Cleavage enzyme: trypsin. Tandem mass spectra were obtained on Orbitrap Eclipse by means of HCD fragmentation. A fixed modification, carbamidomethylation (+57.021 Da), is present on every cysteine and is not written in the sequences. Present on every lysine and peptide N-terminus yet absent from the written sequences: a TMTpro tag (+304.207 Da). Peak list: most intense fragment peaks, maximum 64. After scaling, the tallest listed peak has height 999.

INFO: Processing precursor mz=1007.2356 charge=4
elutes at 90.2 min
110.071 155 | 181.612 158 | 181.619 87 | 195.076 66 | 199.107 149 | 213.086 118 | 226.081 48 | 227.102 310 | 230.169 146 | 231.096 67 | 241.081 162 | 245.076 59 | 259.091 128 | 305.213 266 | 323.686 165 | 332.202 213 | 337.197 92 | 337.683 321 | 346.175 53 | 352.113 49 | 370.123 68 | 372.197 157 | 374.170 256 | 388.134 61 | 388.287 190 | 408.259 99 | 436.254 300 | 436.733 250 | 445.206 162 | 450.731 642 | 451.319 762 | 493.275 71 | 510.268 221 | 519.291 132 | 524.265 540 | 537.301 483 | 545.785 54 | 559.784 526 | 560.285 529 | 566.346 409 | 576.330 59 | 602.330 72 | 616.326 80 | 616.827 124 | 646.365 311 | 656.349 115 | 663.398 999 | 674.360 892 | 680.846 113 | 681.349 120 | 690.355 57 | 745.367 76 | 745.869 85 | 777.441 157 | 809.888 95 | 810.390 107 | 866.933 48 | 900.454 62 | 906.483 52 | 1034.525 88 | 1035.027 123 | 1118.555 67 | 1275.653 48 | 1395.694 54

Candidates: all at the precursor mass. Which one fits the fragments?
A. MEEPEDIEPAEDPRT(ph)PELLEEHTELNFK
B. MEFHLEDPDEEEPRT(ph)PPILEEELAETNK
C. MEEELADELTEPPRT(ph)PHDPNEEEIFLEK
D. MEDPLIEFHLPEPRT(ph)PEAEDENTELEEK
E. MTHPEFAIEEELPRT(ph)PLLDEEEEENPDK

Answer: E
How many b and y ions match? 2 for A, 2 for B, 2 for C, 2 for D and 19 for E.

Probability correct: 99%
Annotated peaks: 663.398 y3, 674.360 b3, 451.319 y1, 450.731 b5++, 524.265 b6++, 560.285 b7++ M+1, 559.784 b7++, 537.301 b2, 566.346 y2, 337.683 b3++, 646.365 a3, 227.102 internal PE, 436.254 b1, 305.213 intact tag, 374.170 internal PEF, 332.202 y3++, 323.686 y3-NH3++, 241.081 internal EE-H2O, 445.206 internal PEFA, 777.441 y4, 110.071 immonium H, 199.107 internal PE-CO, 519.291 b2-H2O, 259.091 internal EE, 1035.027 b15-H3PO4++ M+1, 681.349 b9++ M+1, 213.086 internal PD, 656.349 b3-H2O, 680.846 b9++, 810.390 b11++ M+1, 408.259 a1, 809.888 b11++, 1034.525 b15-H3PO4++, 745.869 b10++ M+1, 616.326 b8++, 745.367 b10++, 370.123 internal EEE-H2O, 1118.555 b7, 231.096 internal EE-CO, 900.454 b5, 388.134 internal EEE, 245.076 internal DE, 906.483 y5